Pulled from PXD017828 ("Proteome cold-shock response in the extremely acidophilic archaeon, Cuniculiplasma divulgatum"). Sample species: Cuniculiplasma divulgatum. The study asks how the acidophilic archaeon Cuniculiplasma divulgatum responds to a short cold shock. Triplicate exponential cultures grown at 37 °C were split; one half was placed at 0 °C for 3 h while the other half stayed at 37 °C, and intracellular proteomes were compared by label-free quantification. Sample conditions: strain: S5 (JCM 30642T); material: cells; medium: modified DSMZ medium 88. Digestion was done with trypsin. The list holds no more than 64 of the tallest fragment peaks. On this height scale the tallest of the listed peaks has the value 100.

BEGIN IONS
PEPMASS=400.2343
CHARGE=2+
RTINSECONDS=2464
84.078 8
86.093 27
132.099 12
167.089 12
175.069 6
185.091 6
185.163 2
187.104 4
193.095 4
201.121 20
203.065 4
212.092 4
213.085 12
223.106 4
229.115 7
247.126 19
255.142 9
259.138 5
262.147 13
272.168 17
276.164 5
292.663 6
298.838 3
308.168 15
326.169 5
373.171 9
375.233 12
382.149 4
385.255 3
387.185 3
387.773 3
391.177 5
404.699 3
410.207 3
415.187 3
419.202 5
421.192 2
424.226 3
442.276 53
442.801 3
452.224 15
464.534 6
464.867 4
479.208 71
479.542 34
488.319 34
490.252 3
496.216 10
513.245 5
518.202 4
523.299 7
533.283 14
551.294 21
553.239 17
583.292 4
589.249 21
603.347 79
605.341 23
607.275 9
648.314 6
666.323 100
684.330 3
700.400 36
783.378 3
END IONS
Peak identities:
  276.164 y2
  375.233 y3
  488.319 y4
  603.347 y5
  700.400 y6
  259.138 y2-NH3
Putative peptide: VPDLVTR
Probability: 99%
Mods: none
Precursor error: -7.4 ppm
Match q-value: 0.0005
Source protein: DUF302 domain-containing protein (CSP5_1827, A0A1N5WJ66)
Species: Cuniculiplasma divulgatum